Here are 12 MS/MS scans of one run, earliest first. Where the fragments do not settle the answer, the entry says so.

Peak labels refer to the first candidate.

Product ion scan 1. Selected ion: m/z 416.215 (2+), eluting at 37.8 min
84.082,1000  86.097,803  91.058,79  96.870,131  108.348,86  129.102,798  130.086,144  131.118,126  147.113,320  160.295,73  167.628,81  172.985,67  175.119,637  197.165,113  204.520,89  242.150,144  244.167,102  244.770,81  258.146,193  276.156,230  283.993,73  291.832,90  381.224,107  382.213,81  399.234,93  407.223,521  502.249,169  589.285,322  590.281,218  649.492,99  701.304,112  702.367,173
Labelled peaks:
y1 147.113
y2 244.167
y5 589.285
y1-H2O 129.102
y1-NH3 130.086
imm. K-NH3 84.082
Best candidate: KNDETPK
Probability: 0.50
Also possible: LQDETPK picked at isotope +1 (confidence 0.10)
The fragments do not clearly separate these candidates.
Precursor neutral mass: 830.415 Da

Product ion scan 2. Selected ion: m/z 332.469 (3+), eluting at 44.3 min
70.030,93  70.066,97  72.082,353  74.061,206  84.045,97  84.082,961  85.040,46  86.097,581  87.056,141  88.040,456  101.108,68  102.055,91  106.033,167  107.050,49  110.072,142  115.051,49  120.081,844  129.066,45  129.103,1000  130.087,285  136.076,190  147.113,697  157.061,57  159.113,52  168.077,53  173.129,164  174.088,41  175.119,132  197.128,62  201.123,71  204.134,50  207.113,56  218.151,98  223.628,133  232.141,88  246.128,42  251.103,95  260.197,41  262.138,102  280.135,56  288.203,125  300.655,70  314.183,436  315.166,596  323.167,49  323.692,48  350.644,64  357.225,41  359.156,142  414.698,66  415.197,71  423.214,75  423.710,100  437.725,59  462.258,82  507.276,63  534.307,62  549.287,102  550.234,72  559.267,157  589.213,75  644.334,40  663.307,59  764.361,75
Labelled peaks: none
Best candidate: unassigned
Precursor neutral mass: 994.385 Da

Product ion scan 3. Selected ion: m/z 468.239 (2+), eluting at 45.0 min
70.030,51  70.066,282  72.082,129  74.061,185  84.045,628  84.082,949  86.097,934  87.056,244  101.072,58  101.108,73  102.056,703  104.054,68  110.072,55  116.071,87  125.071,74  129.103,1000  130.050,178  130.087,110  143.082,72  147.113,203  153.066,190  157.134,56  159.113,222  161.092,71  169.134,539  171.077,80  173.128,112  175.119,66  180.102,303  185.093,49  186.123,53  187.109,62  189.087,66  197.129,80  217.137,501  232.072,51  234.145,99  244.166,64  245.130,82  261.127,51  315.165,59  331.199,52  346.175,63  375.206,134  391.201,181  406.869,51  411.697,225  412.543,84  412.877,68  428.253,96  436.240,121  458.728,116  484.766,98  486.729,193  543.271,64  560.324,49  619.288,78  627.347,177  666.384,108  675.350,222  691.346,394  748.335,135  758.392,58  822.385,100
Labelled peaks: none
Best candidate: unidentified
Precursor neutral mass: 934.463 Da

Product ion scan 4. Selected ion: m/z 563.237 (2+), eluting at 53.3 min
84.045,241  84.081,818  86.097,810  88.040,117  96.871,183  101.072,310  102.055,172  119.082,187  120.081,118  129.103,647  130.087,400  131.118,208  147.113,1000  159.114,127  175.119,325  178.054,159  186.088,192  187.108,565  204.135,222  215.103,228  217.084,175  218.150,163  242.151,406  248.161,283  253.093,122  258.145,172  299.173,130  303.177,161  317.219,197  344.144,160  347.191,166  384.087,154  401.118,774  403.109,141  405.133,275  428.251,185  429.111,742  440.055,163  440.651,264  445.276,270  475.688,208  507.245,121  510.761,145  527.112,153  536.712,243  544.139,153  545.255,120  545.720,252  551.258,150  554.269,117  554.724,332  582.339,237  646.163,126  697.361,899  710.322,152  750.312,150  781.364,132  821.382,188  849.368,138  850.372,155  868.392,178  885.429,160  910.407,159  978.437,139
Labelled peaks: none
Best candidate: no confident match
Precursor neutral mass: 1124.459 Da

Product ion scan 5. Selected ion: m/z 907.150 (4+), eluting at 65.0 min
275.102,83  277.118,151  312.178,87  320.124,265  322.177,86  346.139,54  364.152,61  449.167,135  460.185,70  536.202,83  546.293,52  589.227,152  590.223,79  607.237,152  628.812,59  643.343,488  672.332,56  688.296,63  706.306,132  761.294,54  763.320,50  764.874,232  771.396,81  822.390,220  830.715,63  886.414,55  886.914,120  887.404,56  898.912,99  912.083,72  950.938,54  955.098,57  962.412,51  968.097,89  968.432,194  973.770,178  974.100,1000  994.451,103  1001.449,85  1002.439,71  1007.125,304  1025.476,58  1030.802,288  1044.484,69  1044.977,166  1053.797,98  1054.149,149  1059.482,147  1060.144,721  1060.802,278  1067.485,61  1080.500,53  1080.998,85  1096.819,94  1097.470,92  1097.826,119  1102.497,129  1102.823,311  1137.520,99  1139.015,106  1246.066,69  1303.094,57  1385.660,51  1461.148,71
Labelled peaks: none
Best candidate: no peptide assigned
Precursor neutral mass: 3624.571 Da

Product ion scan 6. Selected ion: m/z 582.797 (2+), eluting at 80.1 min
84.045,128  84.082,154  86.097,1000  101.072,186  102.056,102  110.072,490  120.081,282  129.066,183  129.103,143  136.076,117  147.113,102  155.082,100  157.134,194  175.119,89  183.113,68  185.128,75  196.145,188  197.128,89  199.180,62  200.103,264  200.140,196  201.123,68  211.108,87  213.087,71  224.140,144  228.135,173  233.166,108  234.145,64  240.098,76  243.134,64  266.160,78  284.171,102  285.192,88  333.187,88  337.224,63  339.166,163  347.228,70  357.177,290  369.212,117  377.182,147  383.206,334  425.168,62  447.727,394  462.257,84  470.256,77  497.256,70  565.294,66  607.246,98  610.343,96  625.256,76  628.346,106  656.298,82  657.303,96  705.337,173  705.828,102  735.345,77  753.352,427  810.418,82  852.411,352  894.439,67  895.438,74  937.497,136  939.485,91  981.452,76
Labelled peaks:
y1 175.119
y6 753.352
y7 852.411
b2-H2O 224.140
a1 101.072
a3 285.192
imm. Q-NH3 84.045
imm. L/I 86.097
Best candidate: QLAVLC(cam)MSSR
Probability: 0.45
Precursor neutral mass: 1163.579 Da

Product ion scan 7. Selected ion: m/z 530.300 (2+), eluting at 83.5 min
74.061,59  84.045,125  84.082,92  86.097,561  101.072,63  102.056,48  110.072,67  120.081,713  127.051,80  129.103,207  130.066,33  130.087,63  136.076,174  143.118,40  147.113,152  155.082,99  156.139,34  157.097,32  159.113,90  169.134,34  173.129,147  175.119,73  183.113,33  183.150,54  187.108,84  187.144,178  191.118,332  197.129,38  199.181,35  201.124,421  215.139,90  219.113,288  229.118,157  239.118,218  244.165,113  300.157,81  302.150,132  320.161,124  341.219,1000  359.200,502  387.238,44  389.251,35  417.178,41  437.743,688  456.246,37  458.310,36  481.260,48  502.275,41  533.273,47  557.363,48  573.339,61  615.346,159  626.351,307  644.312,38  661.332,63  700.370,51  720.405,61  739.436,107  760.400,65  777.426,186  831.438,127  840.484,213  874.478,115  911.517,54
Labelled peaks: none
Best candidate: unknown
Precursor neutral mass: 1058.585 Da
Several fragments fit a peptide of similar m/z: DLAVQWAEK, charge 2, m/z 530.28; its peaks: y1 147.113, b2 229.118, b3 300.157, y4 533.273, y5 661.332, y6 760.400, y7 831.438

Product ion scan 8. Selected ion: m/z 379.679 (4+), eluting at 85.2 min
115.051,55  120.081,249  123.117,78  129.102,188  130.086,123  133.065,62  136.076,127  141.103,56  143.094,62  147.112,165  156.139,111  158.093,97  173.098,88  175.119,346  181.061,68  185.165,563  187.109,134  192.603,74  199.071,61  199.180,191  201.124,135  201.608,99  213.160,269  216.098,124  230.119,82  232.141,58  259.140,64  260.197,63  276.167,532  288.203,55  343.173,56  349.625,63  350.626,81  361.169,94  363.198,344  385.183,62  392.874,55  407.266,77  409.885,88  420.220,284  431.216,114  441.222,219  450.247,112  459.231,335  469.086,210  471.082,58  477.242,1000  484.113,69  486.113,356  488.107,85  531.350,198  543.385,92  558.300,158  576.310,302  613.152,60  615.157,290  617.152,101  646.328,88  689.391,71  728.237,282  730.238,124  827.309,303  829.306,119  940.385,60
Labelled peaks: none
Best candidate: no peptide assigned
Precursor neutral mass: 1514.687 Da

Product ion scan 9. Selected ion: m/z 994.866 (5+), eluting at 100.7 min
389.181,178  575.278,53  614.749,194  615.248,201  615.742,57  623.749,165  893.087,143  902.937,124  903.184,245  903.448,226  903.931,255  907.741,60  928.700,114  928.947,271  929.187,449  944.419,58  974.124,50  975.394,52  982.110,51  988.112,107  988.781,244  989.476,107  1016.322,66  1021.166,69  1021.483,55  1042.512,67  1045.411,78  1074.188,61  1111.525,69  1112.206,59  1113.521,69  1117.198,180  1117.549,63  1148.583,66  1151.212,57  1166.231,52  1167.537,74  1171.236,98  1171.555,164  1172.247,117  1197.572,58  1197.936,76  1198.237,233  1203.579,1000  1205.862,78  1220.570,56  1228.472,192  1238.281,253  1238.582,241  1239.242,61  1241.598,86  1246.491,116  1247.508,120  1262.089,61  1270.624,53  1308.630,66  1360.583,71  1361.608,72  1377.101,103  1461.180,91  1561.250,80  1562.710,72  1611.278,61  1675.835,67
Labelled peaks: none
Best candidate: unknown
Precursor neutral mass: 4969.294 Da

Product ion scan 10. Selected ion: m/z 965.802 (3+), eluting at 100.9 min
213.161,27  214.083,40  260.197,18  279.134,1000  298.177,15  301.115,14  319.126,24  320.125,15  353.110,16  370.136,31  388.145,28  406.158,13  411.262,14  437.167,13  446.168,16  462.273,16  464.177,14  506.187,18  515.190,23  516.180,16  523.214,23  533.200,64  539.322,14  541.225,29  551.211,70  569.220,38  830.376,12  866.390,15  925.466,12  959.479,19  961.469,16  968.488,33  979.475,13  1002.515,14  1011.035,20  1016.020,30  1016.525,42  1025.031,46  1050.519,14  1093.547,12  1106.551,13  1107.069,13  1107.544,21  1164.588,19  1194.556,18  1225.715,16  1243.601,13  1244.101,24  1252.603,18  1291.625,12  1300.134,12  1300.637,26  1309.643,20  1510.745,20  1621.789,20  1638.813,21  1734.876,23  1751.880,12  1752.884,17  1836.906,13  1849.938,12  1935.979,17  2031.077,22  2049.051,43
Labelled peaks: none
Best candidate: not identified
Precursor neutral mass: 2894.384 Da

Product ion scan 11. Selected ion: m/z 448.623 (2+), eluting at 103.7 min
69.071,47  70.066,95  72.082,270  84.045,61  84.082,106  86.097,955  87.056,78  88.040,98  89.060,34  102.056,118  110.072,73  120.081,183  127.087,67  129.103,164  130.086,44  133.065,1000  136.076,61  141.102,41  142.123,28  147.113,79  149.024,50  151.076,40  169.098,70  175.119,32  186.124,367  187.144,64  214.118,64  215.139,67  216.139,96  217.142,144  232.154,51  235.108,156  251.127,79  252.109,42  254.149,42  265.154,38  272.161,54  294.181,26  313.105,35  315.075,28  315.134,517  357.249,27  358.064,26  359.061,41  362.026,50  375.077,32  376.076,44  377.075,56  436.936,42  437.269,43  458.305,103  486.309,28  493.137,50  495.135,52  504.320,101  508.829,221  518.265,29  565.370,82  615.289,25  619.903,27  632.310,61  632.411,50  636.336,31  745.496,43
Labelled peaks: none
Best candidate: unassigned
Precursor neutral mass: 895.231 Da

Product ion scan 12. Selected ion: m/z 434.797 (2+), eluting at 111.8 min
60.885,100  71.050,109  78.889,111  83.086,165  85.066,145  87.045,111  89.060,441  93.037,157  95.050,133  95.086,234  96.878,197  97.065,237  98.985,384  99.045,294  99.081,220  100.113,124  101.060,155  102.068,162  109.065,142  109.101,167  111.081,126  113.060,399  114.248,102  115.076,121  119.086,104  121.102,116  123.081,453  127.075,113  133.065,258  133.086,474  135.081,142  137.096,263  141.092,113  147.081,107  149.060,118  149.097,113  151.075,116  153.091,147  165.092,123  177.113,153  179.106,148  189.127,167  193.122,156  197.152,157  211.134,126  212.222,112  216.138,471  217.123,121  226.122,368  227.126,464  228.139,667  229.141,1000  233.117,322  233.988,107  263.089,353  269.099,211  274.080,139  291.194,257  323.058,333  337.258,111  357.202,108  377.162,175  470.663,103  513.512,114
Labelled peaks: none
Best candidate: unknown
Precursor neutral mass: 867.579 Da

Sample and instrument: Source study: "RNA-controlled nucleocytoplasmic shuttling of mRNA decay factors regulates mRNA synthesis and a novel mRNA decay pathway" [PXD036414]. Organism of origin: Saccharomyces cerevisiae. FLAG-tagged Xrn1 interactome affinity purified from yeast, separated by SDS-PAGE, in-gel trypsin digestion, LC-MS/MS on Q Exactive. Conditions of this sample: treatment: anti-FLAG pull-down (bait Xrn1-FLAG); extract: SDS-PAGE in-gel tryptic digest. Protease: trypsin. Fragment spectra were generated by HCD and measured on Q Exactive.